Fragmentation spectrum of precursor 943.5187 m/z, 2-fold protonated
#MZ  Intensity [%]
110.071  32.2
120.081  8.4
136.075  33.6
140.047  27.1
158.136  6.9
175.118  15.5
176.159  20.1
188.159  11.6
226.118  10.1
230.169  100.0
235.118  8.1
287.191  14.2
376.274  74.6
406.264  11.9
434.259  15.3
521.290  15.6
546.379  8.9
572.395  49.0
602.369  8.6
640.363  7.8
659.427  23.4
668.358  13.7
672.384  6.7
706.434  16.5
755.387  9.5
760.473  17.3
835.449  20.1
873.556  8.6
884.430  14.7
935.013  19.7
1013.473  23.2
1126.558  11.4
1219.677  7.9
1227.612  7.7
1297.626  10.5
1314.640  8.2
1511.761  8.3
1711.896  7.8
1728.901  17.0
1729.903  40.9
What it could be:
* [TMT6plex]-GFSFSEELTSPVK[TMT6plex], probability 99%
PTMs: a TMT 6/10/11-plex tag on the N-terminus and a TMT 6/10/11-plex tag on K13 | Molecular formula: C81[13C]8H138N16[15N]2O26 | Monoisotopic mass: 1885.0239 Da | Precursor mass error: -0.5 ppm | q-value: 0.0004 | Residues whose order the peaks leave open: P11-V12
Assignments: y1 (376.274), y3 (572.395), y4 (659.427), y5 (760.473), y6 (873.556), b1 (287.191), b2 (434.259), b3 (521.290), b4 (668.358), b5 (755.387), b6 (884.430), b7 (1013.473), b8 (1126.558), b9 (1227.612), b10 (1314.640), a2 (406.264), a4 (640.363), F immonium (120.081), tag ion (230.169)

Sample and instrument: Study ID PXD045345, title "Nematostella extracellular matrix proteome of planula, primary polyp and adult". Sample origin: Nematostella vectensis. Sample details: material: decellularized mesoglea (extracellular matrix). Cleaved with trypsin. Analysis was carried out on Q Exactive.